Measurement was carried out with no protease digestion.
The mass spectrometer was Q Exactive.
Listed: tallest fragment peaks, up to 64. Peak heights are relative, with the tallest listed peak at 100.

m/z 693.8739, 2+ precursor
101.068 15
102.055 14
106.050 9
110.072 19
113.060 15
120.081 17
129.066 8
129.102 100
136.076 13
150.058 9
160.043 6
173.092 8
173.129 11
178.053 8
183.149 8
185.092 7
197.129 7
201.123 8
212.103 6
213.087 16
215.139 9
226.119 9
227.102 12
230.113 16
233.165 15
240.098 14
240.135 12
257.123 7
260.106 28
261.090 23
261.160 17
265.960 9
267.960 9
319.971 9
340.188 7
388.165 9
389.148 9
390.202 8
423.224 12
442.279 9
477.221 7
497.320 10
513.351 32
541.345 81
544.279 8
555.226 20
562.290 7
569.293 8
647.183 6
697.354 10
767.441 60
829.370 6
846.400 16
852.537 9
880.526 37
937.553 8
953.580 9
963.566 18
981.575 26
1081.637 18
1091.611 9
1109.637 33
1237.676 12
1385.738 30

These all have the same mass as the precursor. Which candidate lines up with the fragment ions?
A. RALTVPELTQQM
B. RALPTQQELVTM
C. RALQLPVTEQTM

A

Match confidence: 99%
Interpreted peaks:
150.058	y1
846.400	y7
442.279	b4
541.345	b5
767.441	b7
880.526	b8
981.575	b9
1109.637	b10
1237.676	b11
260.106	y2-H2O
261.090	y2-NH3
388.165	y3-H2O
389.148	y3-NH3
829.370	y7-NH3
963.566	b9-H2O
1091.611	b10-H2O
513.351	a5
953.580	a9
1081.637	a10
340.188	internal PEL
569.293	internal PELTQ
697.354	internal PELTQQ
102.055	imm. E